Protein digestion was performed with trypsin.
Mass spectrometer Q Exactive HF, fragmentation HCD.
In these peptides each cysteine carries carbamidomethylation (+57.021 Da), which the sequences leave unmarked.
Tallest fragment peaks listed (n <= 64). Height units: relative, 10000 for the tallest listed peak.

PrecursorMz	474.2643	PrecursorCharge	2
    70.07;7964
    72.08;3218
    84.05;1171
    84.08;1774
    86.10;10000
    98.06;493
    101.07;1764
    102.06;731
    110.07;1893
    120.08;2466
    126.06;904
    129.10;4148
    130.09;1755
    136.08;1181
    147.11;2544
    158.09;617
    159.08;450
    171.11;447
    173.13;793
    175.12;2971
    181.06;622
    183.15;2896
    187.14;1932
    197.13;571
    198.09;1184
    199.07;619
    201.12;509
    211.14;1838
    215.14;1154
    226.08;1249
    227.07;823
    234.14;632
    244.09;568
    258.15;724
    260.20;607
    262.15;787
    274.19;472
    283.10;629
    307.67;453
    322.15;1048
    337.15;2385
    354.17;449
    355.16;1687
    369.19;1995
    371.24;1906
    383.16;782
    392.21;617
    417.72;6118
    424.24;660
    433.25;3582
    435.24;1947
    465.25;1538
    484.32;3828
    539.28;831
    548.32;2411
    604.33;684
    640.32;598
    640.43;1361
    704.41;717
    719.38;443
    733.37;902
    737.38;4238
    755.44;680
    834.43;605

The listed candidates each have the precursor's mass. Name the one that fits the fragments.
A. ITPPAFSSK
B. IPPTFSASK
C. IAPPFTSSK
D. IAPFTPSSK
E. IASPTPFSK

Candidate B, IPPTFSASK.

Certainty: 0.99
Labelled peaks:
- 147.11: y1 +K
- 234.14: y2 +S
- 392.21: y4 +SA
- 539.28: y5 +F
- 640.32: y6 +T
- 737.38: y7 +P
- 369.19: y7(2+)
- 834.43: y8 +P
- 417.72: y8(2+)
- 211.14: b2 +IP
- 129.10: y1-18
- 130.09: y1-17
- 719.38: y7-18
- 183.15: a2
- 159.08: SA internal
- 70.07: imm(P)
- 84.08: imm(K-17)
- 86.10: imm(L/I)
- 120.08: imm(F)